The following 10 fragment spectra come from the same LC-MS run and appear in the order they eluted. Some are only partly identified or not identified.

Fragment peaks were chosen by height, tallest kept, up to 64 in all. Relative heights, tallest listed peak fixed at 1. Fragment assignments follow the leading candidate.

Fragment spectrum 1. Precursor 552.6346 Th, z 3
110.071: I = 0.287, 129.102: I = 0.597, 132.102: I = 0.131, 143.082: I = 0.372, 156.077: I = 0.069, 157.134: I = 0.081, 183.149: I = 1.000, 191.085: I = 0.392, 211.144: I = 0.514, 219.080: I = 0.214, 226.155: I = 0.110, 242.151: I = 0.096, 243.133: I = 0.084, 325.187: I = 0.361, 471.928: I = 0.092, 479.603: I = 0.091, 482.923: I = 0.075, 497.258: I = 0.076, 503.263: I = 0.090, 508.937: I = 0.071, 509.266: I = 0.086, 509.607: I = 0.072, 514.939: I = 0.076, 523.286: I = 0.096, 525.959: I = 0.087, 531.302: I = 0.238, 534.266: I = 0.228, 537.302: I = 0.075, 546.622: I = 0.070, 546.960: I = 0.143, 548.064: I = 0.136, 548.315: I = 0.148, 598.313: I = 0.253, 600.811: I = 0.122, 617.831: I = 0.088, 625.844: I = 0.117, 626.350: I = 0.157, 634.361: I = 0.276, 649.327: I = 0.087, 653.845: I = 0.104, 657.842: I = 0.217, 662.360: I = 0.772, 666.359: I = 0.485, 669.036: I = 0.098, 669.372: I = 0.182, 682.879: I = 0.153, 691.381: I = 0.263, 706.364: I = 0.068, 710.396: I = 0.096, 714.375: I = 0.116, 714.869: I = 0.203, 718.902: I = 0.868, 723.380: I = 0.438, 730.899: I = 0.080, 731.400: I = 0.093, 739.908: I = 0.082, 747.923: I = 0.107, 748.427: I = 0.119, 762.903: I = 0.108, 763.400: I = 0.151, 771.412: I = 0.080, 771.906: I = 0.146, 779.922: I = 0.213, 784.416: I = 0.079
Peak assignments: 132.102 y1 | 617.831 y10++ | 666.359 y11++ | 723.380 y12++ | 779.922 y13++ | 211.144 b2 | 325.187 b3 | 762.903 b13++ | 242.151 y2-H2O | 243.133 y2-NH3 | 509.266 y8-H2O++ | 634.361 y11-CH4SO++ | 657.842 y11-NH3++ | 691.381 y12-CH4SO++ | 714.375 y12-H2O++ | 714.869 y12-NH3++ | 747.923 y13-CH4SO++ | 771.412 y13-NH3++ | 183.149 a2 | 531.302 p-CH4SO+++ | 546.960 p-NH3+++ | 748.427 y13-CH4SO++ isotope | 763.400 b13++ isotope
What it could be:
* PLNPKANREKM[Oxidation]TQI | probable
Theoretical neutral mass: 1654.8825 Da; Order not shown by the fragments: K5-Q13

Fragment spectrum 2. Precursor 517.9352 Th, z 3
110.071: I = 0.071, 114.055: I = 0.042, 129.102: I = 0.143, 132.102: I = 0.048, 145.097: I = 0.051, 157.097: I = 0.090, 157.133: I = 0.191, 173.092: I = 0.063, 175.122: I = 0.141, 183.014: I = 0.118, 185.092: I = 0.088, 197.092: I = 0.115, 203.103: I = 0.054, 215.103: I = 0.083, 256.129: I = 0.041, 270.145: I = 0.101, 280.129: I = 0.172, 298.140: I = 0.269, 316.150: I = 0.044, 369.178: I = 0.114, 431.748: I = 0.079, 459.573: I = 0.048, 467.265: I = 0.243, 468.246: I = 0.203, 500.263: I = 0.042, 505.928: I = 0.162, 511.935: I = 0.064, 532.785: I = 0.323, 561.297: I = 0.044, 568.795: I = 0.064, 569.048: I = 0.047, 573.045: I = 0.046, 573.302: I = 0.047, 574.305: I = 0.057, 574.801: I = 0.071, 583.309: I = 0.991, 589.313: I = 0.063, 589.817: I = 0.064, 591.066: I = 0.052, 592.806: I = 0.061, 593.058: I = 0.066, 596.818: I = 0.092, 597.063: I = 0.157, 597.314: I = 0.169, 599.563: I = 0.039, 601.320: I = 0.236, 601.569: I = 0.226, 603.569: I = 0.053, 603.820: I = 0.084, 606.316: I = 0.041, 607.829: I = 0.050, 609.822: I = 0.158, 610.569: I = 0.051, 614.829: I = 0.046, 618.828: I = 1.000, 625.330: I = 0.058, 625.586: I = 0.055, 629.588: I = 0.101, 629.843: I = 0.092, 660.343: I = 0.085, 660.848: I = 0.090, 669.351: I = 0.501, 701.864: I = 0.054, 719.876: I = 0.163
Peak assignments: 175.122 y1 | 431.748 y8++ | 467.265 y9++ | 532.785 y10++ | 583.309 y11++ | 618.828 y12++ | 669.351 y13++ | 719.876 y14++ | 114.055 b1 | 215.103 b2 | 316.150 b3 | 574.305 y11-H2O++ | 574.801 y11-NH3++ | 609.822 y12-H2O++ | 660.343 y13-H2O++ | 197.092 b2-H2O | 298.140 b3-H2O | 369.178 b4-H2O | 511.935 p-H2O+++ | 145.097 TA-CO internal | 173.092 TA internal | 185.092 TT-H2O internal | 203.103 TT internal | 660.848 y13-H2O++ isotope
What it could be:
* [Acetyl]-ATTATMATSGSARKR | confident
Theoretical neutral mass: 1550.7835 Da; Order not shown by the fragments: T8-K14

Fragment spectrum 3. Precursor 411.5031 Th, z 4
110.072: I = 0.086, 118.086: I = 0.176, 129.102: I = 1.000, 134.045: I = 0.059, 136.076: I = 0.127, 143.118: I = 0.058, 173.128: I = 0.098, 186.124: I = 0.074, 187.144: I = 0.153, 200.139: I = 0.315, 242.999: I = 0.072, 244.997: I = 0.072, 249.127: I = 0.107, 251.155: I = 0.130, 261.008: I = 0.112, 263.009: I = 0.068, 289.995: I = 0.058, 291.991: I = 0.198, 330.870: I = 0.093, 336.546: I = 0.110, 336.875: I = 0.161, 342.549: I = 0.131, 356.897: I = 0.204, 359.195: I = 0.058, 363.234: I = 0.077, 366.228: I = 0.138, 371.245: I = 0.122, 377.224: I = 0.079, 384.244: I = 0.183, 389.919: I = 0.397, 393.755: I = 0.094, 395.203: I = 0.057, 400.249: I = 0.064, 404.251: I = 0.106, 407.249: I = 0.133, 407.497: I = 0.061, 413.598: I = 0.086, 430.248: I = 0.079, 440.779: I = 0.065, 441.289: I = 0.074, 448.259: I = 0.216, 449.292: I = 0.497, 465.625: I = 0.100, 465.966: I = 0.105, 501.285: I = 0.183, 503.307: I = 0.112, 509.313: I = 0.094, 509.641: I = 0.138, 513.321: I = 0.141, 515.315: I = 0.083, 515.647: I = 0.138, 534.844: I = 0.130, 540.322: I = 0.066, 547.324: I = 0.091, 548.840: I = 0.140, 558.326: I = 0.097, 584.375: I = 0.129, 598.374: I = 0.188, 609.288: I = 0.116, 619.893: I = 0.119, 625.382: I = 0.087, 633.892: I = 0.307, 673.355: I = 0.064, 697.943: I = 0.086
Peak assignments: 118.086 y1 | 249.127 y2 | 377.224 y3 | 448.259 y4 | 547.324 y5 | 449.292 b7++ | 513.321 b8++ | 342.549 b8+++ | 548.840 b9++ | 366.228 b9+++ | 598.374 b10++ | 633.892 b11++ | 697.943 b12++ | 465.625 b12+++ | 509.313 b13+++ | 430.248 y4-H2O | 440.779 b7-NH3++ | 540.322 b9-NH3++ | 625.382 b11-NH3++ | 407.249 p-NH3++++ | 407.497 p-NH3++++ isotope
What it could be:
* KRRSQLKQAVAKMV | confident
Theoretical neutral mass: 1641.9825 Da; Order not shown by the fragments: K1-K7

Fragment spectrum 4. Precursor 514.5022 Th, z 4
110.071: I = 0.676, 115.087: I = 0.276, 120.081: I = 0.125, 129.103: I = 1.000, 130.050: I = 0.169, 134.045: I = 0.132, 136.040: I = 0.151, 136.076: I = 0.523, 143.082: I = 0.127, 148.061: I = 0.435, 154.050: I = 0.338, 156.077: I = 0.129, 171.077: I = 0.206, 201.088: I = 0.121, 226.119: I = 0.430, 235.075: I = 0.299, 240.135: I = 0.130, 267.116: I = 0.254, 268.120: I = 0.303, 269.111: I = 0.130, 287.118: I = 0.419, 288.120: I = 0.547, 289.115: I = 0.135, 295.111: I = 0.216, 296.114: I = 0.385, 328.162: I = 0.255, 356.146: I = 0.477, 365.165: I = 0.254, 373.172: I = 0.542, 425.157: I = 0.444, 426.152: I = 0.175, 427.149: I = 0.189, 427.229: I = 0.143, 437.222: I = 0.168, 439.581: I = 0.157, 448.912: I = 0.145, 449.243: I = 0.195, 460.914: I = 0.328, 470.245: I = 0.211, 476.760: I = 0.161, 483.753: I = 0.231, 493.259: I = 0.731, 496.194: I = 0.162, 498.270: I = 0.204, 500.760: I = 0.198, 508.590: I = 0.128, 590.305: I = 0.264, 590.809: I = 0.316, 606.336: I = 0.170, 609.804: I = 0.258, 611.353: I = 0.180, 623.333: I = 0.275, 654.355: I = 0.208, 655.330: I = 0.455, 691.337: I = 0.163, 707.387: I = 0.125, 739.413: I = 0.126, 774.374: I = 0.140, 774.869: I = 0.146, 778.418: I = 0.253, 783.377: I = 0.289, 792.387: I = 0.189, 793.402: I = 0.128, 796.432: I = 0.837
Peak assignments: 148.061 y1 | 373.172 y3 | 609.804 b10++ | 691.337 b11++ | 792.387 b13++ | 130.050 y1-H2O | 356.146 y3-NH3 | 240.135 b2-H2O | 493.259 b8-H2O++ | 783.377 b13-H2O++ | 136.076 immonium Y
What it could be:
* KEMKKNPM[Oxidation]TNYTTVPQE | possible
* KEM[Oxidation]KKNPMTNYTTVPQE | possible

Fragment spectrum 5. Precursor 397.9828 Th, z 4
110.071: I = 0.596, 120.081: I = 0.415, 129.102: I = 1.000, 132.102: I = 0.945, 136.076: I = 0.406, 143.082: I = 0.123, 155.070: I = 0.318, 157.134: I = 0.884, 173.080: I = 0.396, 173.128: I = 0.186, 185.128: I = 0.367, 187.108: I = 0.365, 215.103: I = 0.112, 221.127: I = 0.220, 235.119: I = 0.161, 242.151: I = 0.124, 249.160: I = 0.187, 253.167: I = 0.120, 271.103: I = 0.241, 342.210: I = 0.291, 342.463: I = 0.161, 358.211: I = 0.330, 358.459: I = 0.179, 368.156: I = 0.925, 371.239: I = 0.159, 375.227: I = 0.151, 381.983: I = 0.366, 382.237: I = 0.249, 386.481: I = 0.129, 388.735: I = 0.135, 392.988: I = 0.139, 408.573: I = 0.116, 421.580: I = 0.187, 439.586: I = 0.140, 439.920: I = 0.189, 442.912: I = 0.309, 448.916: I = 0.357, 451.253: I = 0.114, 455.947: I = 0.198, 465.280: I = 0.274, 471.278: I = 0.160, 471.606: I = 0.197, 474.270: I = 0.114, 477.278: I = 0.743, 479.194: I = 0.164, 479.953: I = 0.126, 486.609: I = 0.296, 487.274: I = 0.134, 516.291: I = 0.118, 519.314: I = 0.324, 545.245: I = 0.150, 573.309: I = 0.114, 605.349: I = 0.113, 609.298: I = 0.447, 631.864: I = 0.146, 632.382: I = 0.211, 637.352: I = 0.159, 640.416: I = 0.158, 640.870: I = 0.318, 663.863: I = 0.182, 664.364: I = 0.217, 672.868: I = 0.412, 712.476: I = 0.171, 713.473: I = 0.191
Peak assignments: 132.102 y1 | 640.416 b5 | 573.309 b9++ | 637.352 b10++ | 672.868 b11++ | 448.916 b11+++ | 486.609 b12+++ | 253.167 b2-NH3 | 663.863 b11-H2O++ | 664.364 b11-NH3++ | 371.239 a3 | 381.983 p-CH4SO++++ | 382.237 p-CH4SO++++ isotope
What it could be:
* LRELKKM[Oxidation]DDKALL | probable
Theoretical neutral mass: 1587.9018 Da; Order not shown by the fragments: L1-K5, K6-D9

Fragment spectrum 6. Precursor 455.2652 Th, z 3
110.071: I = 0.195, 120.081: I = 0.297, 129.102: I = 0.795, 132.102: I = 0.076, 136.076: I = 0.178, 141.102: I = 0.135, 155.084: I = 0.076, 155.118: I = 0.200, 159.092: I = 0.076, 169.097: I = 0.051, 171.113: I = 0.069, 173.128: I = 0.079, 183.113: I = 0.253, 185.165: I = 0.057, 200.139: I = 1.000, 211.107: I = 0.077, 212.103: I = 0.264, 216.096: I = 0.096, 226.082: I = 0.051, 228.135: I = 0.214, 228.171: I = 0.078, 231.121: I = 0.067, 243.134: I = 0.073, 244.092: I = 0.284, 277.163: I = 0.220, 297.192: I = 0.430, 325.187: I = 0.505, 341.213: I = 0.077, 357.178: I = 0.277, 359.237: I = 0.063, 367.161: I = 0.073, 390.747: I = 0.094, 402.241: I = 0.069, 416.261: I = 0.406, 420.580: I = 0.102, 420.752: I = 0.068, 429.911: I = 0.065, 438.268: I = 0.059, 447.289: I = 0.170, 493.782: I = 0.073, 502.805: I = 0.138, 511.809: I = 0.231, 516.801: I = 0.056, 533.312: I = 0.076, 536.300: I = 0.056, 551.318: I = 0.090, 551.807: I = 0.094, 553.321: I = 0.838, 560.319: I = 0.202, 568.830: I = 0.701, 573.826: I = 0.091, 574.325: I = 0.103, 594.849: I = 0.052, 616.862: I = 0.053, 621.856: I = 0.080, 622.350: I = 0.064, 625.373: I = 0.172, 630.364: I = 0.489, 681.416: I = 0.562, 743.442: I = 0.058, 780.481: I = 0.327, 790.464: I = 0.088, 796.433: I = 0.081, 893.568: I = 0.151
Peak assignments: 359.237 y3 | 416.261 y4 | 553.321 y5 | 277.163 y5++ | 681.416 y6 | 341.213 y6++ | 780.481 y7 | 390.747 y7++ | 893.568 y8 | 447.289 y8++ | 511.809 y9++ | 568.830 y10++ | 625.373 y11++ | 228.135 b2 | 536.300 y5-NH3 | 502.805 y9-H2O++ | 560.319 y10-NH3++ | 616.862 y11-NH3++ | 211.107 b2-NH3 | 200.139 a2 | 171.113 GL internal | 216.096 NE-CO internal | 226.082 NE-H2O internal | 228.171 VK internal | 243.134 EL internal | 244.092 NE internal | 357.178 LNE internal | 110.071 immonium H
What it could be:
* NLNELVKHGLRA | confident
Theoretical neutral mass: 1362.7732 Da; Order not shown by the fragments: L10-A12

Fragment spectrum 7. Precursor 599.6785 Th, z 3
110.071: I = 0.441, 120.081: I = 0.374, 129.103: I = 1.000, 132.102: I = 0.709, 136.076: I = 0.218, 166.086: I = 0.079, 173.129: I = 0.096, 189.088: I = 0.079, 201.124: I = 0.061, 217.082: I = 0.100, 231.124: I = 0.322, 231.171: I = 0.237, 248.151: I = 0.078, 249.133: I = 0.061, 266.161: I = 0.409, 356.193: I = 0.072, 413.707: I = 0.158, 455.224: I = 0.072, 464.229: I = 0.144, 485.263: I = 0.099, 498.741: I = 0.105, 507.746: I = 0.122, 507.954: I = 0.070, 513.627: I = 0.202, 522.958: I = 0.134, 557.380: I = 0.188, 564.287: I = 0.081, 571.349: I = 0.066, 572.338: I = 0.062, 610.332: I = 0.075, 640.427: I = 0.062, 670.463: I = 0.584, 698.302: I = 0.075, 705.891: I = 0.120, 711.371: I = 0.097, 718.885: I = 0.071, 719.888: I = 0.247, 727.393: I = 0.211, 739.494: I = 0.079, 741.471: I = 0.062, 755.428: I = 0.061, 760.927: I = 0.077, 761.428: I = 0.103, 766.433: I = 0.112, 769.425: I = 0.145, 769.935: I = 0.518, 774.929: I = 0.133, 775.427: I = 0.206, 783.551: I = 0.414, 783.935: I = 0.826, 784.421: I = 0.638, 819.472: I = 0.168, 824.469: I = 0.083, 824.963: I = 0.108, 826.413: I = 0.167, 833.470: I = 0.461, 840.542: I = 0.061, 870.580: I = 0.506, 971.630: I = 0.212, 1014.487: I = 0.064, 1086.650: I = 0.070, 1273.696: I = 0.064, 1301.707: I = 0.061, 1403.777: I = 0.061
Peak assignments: 132.102 y1 | 231.171 y2 | 557.380 y5 | 670.463 y6 | 783.551 y7 | 870.580 y8 | 971.630 y9 | 1086.650 y10 | 1403.777 y13 | 766.433 y14++ | 266.161 b2 | 610.332 b5 | 711.371 b6 | 356.193 b6++ | 826.413 b7 | 413.707 b7++ | 464.229 b8++ | 1014.487 b9 | 507.746 b9++ | 564.287 b10++ | 727.393 b13++ | 783.935 b14++ | 833.470 b15++ | 248.151 b2-H2O | 249.133 b2-NH3 | 455.224 b8-H2O++ | 498.741 b9-H2O++ | 718.885 b13-NH3++ | 774.929 b14-H2O++ | 775.427 b14-NH3++ | 824.469 b15-H2O++ | 824.963 b15-NH3++ | 173.129 SL-CO internal | 189.088 TS internal | 201.124 SL internal | 217.082 SE internal | 110.071 immonium H
What it could be:
* KHKSETDTSLIRGLVL | confident
Theoretical neutral mass: 1796.0156 Da; Order not shown by the fragments: K1-H2, S4-E5, R12-G13

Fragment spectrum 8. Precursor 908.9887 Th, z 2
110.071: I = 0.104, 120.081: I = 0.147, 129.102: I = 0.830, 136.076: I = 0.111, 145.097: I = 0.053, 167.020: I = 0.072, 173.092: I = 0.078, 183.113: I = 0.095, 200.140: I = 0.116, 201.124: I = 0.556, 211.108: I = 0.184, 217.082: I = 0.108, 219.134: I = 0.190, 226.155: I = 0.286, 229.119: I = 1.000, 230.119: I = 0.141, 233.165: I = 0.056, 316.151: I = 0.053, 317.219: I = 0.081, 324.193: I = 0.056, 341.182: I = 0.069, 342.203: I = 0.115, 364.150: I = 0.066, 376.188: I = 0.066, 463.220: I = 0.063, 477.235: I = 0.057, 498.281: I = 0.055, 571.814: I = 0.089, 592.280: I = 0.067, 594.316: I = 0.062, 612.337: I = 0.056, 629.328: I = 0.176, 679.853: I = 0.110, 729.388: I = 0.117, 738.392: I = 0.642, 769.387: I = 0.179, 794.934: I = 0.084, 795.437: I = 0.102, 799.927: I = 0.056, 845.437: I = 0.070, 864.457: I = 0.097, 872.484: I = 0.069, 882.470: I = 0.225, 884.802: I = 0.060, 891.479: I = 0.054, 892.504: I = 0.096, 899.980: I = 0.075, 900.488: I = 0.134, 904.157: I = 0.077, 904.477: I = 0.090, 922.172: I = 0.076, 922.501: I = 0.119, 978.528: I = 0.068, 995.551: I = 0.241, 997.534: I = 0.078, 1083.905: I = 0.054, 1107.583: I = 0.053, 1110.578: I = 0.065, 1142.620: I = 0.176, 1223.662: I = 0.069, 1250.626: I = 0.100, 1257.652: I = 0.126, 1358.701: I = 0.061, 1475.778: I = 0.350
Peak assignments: 219.134 y2 | 594.316 y5 | 1250.626 y11 | 1475.778 y13 | 738.392 y13++ | 794.934 y14++ | 229.119 b2 | 342.203 b3 | 1110.578 b10 | 1223.662 b11 | 612.337 b11++ | 799.927 b14++ | 316.151 y3-H2O | 463.220 y4-H2O | 729.388 y13-H2O++ | 211.108 b2-H2O | 324.193 b3-H2O | 201.124 a2 | 899.980 p-H2O++ | 217.082 DT internal | 226.155 PK internal | 341.182 PKD internal | 364.150 FDT internal | 376.188 LFD internal | 477.235 LFDT internal | 120.081 immonium F | 795.437 y14++ isotope | 900.488 p-H2O++ isotope
What it could be:
* EVIPKDENGKILFDTV | probable
Theoretical neutral mass: 1815.9618 Da; Order not shown by the fragments: E1-V2, P4-K5, D6-K10, L12-D14, T15-V16

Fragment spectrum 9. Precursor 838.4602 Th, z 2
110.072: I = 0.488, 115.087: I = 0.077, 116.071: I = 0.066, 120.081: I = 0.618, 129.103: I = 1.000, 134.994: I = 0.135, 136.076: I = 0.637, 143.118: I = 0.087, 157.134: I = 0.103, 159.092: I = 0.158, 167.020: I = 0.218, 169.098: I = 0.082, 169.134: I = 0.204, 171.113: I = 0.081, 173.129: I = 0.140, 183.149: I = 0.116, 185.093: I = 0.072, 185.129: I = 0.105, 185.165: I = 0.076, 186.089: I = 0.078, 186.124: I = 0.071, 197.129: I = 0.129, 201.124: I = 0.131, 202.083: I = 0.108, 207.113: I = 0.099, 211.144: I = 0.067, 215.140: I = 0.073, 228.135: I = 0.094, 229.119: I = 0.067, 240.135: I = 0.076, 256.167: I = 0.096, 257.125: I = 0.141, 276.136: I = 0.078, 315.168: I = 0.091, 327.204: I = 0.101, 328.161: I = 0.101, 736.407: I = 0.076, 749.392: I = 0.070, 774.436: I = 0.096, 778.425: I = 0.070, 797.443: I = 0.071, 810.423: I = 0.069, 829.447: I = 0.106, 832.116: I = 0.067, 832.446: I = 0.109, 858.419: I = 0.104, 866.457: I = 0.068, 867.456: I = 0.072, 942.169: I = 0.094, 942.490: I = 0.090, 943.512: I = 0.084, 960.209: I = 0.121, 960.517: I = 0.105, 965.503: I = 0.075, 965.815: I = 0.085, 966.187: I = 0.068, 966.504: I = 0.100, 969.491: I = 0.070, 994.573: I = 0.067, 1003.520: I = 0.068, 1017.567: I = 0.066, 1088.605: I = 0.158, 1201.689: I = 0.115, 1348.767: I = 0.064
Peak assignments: 1017.567 y9 | 1088.605 y10 | 1201.689 y11 | 1348.767 y12 | 257.125 b3 | 328.161 b4 | 943.512 b9 | 201.124 y2-H2O | 315.168 y3-H2O | 115.087 a2 | 829.447 p-H2O++ | 120.081 immonium F
What it could be:
* AANAFLAQRISSINSI | probable
Theoretical neutral mass: 1674.9053 Da; Order not shown by the fragments: A1-N3, Q8-R9, I10-I16

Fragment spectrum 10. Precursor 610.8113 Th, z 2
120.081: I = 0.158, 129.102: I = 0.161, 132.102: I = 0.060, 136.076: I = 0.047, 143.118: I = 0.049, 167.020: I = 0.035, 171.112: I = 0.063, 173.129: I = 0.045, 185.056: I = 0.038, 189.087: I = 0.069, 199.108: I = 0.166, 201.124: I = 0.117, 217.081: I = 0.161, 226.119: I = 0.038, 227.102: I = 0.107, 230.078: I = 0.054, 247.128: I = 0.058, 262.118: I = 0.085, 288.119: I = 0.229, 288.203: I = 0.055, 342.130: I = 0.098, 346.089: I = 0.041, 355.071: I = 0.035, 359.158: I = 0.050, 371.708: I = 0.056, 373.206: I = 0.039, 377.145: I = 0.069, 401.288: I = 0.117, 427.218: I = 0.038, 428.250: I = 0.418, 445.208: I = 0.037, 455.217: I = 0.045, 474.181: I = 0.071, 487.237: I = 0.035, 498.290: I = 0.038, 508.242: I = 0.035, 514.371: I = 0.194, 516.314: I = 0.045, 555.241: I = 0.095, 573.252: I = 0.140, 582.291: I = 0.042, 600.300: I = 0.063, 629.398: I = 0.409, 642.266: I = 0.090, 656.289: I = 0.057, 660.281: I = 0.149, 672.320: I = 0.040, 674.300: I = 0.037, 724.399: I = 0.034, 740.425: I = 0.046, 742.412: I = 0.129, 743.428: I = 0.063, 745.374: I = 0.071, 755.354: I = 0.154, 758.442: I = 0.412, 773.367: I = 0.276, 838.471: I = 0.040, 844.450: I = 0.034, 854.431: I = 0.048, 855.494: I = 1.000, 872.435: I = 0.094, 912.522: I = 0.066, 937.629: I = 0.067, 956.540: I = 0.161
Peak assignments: 132.102 y1 | 247.128 y2 | 508.242 y4 | 217.081 b2 | 288.119 b3 | 600.300 b7 | 582.291 b7-H2O | 189.087 a2 | 120.081 immonium F
What it could be:
* SEAIAAGIFNDL | probable
Theoretical neutral mass: 1219.6085 Da; Order not shown by the fragments: S1-E2, I4-G7, F9-N10
Probable second peptide in the scan: DDDKVSIVTPEDILRL, charge 3, m/z 610.00; its peaks: 288.203 y2 | 346.089 b3 | 401.288 y3 | 474.181 b4 | 514.371 y4 | 573.252 b5 | 629.398 y5 | 660.281 b6 | 758.442 y6 | 773.367 b7 | 855.494 y7 | 872.435 b8 | 956.540 y8

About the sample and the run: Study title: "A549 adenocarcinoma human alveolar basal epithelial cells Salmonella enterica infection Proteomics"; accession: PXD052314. Species listed for the study: Escherichia coli and Homo sapiens. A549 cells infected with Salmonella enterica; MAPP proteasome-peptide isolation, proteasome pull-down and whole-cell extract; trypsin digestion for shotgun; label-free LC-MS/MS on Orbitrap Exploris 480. The sample: strain: A549; material: cells. The peptides were measured without protease digestion. Spectra were recorded on Orbitrap Exploris 480 using HCD fragmentation.